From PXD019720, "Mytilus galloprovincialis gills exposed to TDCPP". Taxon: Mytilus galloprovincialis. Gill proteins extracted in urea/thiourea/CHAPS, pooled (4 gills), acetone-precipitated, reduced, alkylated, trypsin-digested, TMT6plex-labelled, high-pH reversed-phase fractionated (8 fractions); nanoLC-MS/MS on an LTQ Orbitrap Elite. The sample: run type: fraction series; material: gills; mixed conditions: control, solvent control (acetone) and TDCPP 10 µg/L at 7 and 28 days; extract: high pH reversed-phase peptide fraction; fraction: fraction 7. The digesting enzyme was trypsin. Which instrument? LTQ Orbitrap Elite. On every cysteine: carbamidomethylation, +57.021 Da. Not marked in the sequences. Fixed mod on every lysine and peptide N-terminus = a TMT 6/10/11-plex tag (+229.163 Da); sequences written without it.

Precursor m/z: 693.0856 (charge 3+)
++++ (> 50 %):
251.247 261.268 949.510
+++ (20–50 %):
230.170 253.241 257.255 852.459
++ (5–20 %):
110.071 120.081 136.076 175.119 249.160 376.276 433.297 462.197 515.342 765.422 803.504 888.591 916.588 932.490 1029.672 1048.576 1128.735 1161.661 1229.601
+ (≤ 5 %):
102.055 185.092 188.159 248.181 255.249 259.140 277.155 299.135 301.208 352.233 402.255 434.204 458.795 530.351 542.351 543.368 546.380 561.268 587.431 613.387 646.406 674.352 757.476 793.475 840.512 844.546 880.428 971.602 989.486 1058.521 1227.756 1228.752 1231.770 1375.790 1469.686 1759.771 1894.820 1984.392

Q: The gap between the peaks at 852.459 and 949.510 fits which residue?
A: With a residue mass of 97.053, proline (P) matches the gap of 97.051.

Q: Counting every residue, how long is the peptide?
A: 15 residues long.

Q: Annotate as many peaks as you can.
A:
175.119	y1
765.422	y7
852.459	y8
949.510	y9
1048.576	y10
1161.661	y11
1375.790	y13
587.431	b1
803.504	b3
402.255	b3^2+
916.588	b4
458.795	b4^2+
1029.672	b5
515.342	b5^2+
1128.735	b6
259.140	y2-NH3
932.490	y9-NH3
888.591	a4
299.135	internal-PSGG
462.197	internal-PSGGY
561.268	internal-PSGGYV
136.076	Y immonium
230.170	cleaved tag

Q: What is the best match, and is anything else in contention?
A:
1. KDTIIVPSGGYVITR, 99%

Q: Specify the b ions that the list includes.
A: b1, b3, b4, b5 and b6.

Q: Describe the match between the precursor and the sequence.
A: Compared with the calculated m/z (693.0856), the error amounts to 0.0 ppm.

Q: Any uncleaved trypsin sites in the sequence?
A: Cleavage was missed after K1, for a total of 1.

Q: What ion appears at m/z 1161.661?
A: Ion y11 is the peak at m/z 1161.661: the last 11 residues (IVPSGGYVITR), charge 1+.